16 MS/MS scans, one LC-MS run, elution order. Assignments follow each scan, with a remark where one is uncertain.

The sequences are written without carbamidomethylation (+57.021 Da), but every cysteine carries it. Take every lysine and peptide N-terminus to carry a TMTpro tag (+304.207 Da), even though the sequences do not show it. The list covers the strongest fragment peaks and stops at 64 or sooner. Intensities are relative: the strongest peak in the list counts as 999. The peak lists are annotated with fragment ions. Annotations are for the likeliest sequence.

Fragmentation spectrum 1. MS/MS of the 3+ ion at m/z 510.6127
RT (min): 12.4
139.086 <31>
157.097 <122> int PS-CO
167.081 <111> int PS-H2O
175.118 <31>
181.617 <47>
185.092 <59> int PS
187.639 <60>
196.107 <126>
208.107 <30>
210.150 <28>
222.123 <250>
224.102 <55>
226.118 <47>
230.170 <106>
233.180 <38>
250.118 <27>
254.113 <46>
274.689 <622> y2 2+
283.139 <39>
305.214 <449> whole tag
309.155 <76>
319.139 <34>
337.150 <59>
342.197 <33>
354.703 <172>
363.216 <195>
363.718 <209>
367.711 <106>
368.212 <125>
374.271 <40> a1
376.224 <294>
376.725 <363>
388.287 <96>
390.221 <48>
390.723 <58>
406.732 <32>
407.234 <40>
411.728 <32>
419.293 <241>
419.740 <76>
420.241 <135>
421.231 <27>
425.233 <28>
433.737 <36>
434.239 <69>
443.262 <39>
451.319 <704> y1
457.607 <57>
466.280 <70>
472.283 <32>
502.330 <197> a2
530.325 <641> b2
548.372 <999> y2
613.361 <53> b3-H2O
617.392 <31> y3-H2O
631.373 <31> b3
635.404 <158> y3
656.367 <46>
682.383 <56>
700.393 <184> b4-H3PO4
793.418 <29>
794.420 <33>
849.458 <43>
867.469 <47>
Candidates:
  PQTS(+79.97)PSPK (prob. 95%)

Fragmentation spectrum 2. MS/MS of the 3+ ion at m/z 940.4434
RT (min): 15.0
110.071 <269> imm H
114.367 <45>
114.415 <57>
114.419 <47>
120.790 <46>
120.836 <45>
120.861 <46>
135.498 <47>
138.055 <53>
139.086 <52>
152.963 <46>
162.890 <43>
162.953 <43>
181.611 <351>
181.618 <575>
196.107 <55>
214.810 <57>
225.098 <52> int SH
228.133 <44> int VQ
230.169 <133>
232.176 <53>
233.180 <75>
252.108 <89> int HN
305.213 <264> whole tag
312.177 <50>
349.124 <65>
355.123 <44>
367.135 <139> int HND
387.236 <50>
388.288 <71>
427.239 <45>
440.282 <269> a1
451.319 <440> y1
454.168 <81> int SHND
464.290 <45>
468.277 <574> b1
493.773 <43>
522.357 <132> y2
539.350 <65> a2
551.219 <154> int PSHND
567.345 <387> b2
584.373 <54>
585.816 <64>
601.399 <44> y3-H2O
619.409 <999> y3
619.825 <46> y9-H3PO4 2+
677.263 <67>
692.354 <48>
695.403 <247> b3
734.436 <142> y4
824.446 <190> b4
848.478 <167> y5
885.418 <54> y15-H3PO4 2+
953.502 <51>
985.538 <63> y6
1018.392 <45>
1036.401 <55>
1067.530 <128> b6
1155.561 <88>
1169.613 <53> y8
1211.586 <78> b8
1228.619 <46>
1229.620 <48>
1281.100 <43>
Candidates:
  YVQEQDSGQSGS(+79.97)PSHNDPAK (prob. 85%)
  YVQEQDSGQS(+79.97)GSPSHNDPAK (prob. 5%)
  YVQEQDSGQSGSPS(+79.97)HNDPAK (prob. 5%)
Too few site-determining ions to place the modification firmly.

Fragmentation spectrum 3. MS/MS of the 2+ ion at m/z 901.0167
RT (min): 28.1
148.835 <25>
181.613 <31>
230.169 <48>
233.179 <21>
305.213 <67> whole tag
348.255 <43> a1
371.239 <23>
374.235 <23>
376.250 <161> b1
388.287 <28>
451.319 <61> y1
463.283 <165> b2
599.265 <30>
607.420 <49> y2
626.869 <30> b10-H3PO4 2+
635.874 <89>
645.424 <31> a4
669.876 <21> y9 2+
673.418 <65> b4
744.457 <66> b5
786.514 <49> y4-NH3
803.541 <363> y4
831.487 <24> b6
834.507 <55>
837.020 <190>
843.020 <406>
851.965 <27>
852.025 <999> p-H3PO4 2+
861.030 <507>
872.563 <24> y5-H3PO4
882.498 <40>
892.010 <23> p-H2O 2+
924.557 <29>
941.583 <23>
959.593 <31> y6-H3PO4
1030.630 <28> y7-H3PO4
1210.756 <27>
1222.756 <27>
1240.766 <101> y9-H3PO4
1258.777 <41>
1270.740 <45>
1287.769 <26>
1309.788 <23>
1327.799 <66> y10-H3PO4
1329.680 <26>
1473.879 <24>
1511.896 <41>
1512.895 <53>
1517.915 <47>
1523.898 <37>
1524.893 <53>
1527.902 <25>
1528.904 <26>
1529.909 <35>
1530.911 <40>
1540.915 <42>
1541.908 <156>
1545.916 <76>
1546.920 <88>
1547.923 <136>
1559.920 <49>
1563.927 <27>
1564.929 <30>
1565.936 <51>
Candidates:
  ASPLASS(+79.97)PVRK (prob. 99%)

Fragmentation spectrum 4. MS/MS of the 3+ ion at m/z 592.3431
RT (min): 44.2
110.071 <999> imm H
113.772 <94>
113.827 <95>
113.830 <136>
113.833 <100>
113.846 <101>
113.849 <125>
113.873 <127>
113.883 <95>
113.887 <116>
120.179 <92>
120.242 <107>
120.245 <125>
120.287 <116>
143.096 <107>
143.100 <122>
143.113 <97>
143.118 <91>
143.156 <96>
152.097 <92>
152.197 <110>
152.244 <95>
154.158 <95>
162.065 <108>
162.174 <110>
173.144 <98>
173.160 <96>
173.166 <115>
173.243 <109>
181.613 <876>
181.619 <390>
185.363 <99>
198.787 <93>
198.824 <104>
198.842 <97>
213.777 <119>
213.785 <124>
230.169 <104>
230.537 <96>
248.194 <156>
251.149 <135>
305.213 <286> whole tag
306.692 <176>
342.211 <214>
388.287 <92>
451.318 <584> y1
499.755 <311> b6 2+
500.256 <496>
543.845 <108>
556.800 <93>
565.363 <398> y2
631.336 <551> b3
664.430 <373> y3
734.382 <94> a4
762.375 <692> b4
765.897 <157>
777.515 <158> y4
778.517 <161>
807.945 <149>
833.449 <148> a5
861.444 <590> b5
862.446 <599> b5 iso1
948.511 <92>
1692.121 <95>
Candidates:
  S(-18.01)QEMVHLVNK (prob. 80%)
  SQE(-18.01)MVHLVNK (prob. 10%)
Too few site-determining ions to place the modification firmly.

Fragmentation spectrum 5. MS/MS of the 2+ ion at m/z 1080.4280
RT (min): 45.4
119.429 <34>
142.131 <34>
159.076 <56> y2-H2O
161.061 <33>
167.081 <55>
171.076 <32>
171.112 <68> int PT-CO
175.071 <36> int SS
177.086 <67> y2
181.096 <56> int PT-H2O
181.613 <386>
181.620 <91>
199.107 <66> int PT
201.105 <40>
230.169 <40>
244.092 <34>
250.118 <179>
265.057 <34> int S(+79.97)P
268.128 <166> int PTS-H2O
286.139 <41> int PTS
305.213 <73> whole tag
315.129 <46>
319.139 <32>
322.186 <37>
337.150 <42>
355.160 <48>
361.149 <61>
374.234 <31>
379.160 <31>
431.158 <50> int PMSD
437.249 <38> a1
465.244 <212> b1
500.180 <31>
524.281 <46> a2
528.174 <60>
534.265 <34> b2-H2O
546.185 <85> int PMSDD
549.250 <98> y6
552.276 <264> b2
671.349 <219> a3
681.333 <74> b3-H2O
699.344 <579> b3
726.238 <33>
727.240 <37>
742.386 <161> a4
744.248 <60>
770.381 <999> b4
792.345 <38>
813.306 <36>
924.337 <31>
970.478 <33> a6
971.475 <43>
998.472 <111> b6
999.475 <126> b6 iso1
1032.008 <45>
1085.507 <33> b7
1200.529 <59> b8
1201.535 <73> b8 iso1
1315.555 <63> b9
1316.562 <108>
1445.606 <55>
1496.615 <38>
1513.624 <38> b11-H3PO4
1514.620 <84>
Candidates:
  CSFAPMSDDES(+79.97)PTSSSA (prob. 95%)

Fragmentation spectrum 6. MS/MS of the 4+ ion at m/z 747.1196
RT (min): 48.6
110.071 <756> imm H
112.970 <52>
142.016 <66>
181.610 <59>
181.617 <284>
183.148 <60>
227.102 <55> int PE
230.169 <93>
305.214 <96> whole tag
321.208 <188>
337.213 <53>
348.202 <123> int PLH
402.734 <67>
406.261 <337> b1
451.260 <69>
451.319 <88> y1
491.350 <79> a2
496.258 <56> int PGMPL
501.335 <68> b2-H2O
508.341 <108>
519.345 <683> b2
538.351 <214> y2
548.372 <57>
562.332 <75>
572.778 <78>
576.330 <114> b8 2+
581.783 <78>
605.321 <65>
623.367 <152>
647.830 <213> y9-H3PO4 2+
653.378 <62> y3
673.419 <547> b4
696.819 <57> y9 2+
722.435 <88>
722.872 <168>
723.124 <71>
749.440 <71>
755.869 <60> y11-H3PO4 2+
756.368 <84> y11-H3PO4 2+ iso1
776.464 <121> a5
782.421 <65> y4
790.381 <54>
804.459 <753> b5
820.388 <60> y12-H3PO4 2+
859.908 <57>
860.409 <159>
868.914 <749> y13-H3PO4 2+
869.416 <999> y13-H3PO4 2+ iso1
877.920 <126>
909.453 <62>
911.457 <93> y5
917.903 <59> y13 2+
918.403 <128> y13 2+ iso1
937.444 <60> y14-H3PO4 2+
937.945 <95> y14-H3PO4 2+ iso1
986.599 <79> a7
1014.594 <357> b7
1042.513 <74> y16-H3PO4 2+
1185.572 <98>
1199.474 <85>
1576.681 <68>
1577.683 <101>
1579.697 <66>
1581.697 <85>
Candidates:
  TIPGMPLHPETDSRAS(+79.97)EEDSK (prob. 60%)
  TIPGMPLHPETDS(+79.97)RASEEDSK (prob. 40%)
Too few site-determining ions to place the modification firmly.

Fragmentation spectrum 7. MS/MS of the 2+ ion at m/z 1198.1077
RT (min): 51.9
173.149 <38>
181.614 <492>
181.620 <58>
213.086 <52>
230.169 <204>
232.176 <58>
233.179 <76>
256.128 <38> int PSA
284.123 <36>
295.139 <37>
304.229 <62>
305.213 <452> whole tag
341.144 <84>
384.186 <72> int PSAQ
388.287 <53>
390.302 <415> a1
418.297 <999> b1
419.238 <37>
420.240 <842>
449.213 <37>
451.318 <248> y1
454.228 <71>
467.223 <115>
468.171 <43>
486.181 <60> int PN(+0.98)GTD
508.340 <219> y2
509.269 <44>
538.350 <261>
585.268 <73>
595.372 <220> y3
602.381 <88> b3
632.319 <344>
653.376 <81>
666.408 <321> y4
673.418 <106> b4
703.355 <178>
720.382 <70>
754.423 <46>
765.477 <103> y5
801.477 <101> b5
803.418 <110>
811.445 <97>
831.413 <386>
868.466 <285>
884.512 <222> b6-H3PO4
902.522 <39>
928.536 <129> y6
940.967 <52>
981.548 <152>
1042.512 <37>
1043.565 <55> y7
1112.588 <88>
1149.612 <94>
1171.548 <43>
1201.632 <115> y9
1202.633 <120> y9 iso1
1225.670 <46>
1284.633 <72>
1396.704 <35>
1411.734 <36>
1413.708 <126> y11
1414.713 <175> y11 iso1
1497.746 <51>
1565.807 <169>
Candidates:
  LPSAQT(+79.97)PN(+0.98)GTDYVASGK (prob. 90%)

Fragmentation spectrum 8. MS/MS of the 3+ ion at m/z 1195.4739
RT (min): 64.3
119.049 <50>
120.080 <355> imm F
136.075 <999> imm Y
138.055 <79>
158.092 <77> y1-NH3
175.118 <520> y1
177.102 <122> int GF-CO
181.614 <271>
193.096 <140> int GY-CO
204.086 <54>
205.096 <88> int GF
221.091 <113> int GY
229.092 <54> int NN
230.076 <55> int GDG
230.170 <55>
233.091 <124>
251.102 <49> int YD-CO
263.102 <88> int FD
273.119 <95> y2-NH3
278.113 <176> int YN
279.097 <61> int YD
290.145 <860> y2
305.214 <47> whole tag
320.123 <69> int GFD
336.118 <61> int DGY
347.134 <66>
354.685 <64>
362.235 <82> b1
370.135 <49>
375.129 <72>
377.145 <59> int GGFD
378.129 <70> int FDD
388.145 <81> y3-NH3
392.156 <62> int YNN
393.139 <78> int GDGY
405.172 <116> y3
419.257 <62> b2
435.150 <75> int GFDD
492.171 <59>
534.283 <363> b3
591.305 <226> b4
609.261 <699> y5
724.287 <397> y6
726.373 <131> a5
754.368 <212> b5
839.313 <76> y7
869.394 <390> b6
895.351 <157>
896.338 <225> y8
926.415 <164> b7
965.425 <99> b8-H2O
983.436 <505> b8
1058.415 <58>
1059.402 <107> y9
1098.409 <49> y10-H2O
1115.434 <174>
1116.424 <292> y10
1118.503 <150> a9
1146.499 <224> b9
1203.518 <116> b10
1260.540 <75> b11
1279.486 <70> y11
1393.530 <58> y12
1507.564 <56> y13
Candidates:
  GGDGYDGGYGGFDDYGGYNNYGYGN(+0.98)DGFDDR (prob. 98%)

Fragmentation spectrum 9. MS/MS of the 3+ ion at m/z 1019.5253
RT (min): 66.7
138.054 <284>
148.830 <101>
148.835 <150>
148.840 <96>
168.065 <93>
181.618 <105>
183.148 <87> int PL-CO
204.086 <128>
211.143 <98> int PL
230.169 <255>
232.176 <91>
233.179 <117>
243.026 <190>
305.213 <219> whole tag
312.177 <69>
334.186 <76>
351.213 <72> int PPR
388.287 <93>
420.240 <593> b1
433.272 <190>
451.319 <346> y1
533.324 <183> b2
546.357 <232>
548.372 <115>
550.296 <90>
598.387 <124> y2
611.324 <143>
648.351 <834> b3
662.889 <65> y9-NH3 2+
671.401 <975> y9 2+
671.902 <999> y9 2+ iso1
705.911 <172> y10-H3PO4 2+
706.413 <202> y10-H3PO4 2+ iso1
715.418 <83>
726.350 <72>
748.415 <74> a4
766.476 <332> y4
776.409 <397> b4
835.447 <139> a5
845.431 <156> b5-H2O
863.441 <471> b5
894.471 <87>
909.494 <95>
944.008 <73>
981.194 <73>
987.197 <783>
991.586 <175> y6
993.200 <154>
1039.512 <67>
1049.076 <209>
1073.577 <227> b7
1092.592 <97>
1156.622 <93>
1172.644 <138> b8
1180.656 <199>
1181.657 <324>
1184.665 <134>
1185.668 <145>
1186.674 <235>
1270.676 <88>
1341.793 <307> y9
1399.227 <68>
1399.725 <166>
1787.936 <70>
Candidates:
  DLDQSPLVSSSDS(+79.97)PPRPQPAFK (prob. 95%)

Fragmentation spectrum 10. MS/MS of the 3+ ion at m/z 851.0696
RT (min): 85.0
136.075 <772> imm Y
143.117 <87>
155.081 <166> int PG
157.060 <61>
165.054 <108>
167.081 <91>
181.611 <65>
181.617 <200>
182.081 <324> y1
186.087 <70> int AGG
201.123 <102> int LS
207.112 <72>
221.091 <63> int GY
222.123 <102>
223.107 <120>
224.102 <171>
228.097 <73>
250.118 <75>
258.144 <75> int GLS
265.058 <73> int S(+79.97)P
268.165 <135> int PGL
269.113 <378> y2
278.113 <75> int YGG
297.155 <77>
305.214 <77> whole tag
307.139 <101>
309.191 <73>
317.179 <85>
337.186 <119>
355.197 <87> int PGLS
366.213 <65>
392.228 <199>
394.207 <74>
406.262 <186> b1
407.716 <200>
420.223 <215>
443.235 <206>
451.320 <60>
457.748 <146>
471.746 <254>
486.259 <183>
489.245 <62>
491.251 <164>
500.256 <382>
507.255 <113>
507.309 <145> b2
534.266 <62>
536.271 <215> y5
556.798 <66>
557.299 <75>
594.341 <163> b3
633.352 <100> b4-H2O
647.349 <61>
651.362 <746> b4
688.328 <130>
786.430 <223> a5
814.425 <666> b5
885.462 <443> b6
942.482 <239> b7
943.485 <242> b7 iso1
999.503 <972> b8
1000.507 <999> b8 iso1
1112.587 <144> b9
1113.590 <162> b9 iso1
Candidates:
  TTSGYAGGLSSAYGGLTS(+79.97)PGLSY (prob. 55%)
  TTSGYAGGLSS(+79.97)AYGGLTSPGLSY (prob. 20%)
  TTSGYAGGLS(+79.97)SAYGGLTSPGLSY (prob. 15%)
  TTSGYAGGLSSAYGGLT(+79.97)SPGLSY (prob. 10%)
Too few site-determining ions to place the modification firmly.

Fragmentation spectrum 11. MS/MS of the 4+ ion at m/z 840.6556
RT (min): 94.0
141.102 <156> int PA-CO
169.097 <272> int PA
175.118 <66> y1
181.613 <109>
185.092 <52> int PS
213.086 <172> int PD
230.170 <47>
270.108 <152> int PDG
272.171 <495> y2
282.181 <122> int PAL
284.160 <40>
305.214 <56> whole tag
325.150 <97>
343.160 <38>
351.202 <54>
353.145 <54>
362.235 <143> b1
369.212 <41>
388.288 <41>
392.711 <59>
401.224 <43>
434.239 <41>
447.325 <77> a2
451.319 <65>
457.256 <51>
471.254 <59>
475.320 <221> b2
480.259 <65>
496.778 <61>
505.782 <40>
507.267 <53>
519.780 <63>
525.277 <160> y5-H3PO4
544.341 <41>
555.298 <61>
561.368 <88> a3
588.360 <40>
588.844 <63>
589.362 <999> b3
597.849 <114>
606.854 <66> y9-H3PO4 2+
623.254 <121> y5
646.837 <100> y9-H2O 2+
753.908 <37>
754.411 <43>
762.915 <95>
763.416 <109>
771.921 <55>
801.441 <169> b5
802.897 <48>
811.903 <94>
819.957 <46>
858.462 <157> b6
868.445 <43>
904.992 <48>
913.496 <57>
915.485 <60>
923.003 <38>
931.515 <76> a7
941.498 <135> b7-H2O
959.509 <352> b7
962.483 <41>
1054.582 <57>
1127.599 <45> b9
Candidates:
  GLNPDGTPALS(+79.97)TLGGFS(+79.97)PASKPSS(+79.97)PR (prob. 30%)
  GLNPDGTPALSTLGGFS(+79.97)PAS(+79.97)KPSS(+79.97)PR (prob. 20%)
  GLNPDGTPALST(+79.97)LGGFS(+79.97)PASKPSS(+79.97)PR (prob. 20%)
Too few site-determining ions to place the modification firmly.

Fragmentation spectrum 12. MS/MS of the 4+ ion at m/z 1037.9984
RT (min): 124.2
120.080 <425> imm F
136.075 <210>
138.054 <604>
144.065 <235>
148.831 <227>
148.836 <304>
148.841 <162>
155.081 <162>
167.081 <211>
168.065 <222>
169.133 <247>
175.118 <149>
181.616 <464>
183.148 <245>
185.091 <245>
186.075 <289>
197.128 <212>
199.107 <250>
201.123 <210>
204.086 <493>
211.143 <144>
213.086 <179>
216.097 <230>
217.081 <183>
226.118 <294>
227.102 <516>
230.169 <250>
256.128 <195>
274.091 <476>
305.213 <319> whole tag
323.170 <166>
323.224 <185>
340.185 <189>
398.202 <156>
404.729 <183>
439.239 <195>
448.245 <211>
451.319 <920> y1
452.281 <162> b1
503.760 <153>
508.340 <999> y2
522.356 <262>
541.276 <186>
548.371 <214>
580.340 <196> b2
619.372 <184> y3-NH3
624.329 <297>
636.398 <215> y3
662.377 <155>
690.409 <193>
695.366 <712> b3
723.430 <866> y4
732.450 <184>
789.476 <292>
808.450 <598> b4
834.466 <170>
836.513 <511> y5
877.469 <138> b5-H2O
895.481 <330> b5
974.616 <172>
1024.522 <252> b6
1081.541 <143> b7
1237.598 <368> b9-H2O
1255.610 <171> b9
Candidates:
  FQDLSEGSSIS(+79.97)QLSFAEDISADEDDQILSQGK isolated at M+1 (prob. 30%)
  FQDLSEGSSISQLS(+79.97)FAEDISADEDDQILSQGK isolated at M+1 (prob. 25%)
  FQDLSEGSSISQLSFAEDIS(+79.97)ADEDDQILSQGK isolated at M+1 (prob. 20%)
Too few site-determining ions to place the modification firmly.

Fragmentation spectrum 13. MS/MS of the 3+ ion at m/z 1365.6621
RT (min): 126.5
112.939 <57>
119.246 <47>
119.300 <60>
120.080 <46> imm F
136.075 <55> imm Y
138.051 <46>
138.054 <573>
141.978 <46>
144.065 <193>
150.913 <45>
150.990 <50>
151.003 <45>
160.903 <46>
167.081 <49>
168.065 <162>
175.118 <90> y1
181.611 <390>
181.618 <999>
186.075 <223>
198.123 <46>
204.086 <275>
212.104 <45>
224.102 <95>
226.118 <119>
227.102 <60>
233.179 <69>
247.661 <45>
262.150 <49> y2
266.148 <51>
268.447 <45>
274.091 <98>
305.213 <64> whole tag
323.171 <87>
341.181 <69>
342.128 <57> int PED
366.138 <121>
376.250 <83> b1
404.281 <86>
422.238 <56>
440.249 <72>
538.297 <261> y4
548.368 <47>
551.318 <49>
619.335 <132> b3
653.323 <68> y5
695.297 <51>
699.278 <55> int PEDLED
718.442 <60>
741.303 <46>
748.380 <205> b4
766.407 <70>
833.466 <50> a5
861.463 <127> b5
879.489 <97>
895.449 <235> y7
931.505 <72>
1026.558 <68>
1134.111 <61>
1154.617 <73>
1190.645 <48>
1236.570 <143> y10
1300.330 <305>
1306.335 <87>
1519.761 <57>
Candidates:
  AQDEIPALS(+79.97)VSRPQTGLS(+79.97)FLGPEPEDLEDLYSR isolated at M+1 (prob. 25%)
  AQDEIPALS(+79.97)VS(+79.97)RPQTGLSFLGPEPEDLEDLYSR isolated at M+1 (prob. 15%)
  AQDEIPALSVS(+79.97)RPQTGLS(+79.97)FLGPEPEDLEDLYSR isolated at M+1 (prob. 15%)
  AQDEIPALS(+79.97)VSRPQT(+79.97)GLSFLGPEPEDLEDLYSR isolated at M+1 (prob. 15%)
Too few site-determining ions to place the modification firmly.

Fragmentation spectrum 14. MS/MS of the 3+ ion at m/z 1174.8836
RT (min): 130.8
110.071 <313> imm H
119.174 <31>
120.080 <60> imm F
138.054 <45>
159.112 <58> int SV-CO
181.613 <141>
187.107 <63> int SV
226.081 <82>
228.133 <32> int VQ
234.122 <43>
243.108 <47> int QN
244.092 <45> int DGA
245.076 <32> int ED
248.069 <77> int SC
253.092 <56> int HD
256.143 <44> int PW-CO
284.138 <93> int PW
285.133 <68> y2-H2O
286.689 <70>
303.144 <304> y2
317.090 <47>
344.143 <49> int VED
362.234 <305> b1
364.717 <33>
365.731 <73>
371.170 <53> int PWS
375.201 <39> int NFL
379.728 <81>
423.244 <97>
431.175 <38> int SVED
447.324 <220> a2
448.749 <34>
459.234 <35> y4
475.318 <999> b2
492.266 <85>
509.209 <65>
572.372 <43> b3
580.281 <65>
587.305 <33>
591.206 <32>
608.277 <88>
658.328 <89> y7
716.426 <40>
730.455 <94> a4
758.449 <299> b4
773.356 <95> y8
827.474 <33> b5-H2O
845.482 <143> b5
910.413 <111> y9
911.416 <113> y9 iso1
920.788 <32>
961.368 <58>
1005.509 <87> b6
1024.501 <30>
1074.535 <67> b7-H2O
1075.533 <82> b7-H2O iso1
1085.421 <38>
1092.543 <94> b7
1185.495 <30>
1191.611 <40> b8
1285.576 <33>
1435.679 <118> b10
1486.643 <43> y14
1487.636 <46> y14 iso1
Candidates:
  GLPWSCSVEDVQNFLSDCTIHDGAAGVHF (prob. 99%)

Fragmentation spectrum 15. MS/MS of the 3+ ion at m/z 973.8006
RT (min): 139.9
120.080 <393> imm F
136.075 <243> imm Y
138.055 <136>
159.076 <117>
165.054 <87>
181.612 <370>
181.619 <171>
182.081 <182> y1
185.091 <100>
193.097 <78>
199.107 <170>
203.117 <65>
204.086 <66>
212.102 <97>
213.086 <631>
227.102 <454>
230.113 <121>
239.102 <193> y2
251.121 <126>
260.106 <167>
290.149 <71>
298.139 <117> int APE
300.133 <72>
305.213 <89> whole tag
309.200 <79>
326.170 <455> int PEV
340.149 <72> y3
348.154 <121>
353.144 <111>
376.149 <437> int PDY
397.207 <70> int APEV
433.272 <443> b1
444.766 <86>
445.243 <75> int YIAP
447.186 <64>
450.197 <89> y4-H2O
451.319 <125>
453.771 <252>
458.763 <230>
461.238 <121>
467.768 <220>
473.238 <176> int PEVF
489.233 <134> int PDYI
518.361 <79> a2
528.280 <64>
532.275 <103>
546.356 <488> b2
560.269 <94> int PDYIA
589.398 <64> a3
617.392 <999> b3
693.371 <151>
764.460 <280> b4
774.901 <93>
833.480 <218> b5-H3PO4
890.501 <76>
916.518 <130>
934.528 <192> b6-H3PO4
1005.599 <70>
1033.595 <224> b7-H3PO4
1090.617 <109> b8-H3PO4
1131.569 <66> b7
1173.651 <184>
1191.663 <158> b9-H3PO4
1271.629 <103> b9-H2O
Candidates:
  QLAFS(+79.97)TVGTPDYIAPEVFMQTGY (prob. 85%)
  QLAFST(+79.97)VGTPDYIAPEVFMQTGY (prob. 10%)
Too few site-determining ions to place the modification firmly.

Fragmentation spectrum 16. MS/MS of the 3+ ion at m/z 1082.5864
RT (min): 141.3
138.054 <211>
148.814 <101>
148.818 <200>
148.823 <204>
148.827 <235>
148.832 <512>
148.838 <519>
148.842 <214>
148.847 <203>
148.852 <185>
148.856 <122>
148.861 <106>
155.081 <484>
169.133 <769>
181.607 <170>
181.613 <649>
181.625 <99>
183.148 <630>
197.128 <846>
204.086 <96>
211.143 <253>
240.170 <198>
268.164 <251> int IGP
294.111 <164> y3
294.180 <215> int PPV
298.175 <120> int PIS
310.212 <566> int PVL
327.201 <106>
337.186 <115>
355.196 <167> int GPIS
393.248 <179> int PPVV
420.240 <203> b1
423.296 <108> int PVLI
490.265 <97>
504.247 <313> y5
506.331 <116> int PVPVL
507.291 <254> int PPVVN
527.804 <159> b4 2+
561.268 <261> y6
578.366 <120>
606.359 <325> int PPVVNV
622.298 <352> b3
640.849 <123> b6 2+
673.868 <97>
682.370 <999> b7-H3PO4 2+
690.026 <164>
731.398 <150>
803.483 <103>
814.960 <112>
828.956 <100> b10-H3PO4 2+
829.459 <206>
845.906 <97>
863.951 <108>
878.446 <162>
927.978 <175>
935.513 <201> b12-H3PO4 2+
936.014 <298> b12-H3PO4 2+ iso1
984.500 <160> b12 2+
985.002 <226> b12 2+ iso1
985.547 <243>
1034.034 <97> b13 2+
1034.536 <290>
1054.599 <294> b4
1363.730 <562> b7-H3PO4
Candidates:
  DSDKPET(+79.97)PPVVNVPVPVLIGPISGM (prob. 90%)

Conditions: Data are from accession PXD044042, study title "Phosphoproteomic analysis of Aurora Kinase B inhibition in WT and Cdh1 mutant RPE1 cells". The biological material was derived from Homo sapiens. Sample conditions: strain: RPE1; material: cells; tmt mix: wild type and Cdh1 mutant, barasertib and untreated. Proteolysis was carried out with trypsin. Fragment spectra were generated by HCD and measured on Orbitrap Eclipse.